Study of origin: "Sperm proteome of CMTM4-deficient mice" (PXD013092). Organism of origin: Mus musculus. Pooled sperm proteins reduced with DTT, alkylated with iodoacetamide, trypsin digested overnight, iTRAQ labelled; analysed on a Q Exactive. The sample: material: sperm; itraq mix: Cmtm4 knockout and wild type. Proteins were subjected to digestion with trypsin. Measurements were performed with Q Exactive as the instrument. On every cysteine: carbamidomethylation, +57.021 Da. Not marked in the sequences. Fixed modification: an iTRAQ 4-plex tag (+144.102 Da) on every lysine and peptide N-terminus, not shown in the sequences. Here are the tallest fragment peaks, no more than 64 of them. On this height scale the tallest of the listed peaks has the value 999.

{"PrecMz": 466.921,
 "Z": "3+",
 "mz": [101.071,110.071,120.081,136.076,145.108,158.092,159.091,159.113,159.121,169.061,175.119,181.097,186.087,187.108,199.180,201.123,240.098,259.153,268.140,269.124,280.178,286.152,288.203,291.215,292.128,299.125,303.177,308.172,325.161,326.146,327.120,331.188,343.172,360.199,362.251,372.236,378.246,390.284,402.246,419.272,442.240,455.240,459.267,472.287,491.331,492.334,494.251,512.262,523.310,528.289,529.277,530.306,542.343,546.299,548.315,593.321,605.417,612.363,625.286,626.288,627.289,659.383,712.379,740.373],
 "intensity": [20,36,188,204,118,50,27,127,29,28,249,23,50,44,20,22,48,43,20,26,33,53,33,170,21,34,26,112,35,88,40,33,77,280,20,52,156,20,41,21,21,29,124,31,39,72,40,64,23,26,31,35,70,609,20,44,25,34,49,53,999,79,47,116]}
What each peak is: y1 +R (175.119) | y2 +Q (303.177) | y3 +G (360.199) | y4 +V (459.267) | y5 +S (546.299) | y6 +I (659.383) | b1 +Y (308.172) | b2 +F (455.240) | b3 +G (512.262) | b4 +D (627.289) | b5 +I (740.373) | y1-NH3 (158.092) | y2-NH3 (286.152) | y3-NH3 (343.172) | y4-NH3 (442.240) | y5-H2O (528.289) | y5-NH3 (529.277) | b3-H2O (494.251) | a1 (280.178) | a5 (712.379) | int(SV-CO) (159.113) | int(GQ) (186.087) | int(SV) (187.108) | int(IS) (201.123) | imm(Q) (101.071) | imm(F) (120.081) | imm(Y) (136.076) | cleaved tag (145.108)
Top candidate: YFGDIISVGQR
Probability: 99%
Also possible: none in contention
Modifications: only the fixed ones
Elemental formula: C61[13C]3H99N16[15N]O18
Calculated monoisotopic mass: 1397.7425 Da
Protein match: Isochorismatase domain-containing protein 1 (Isoc1, Q91V64)
Position in protein: 131-141
Species: Mus musculus
Residues whose order the peaks leave open: none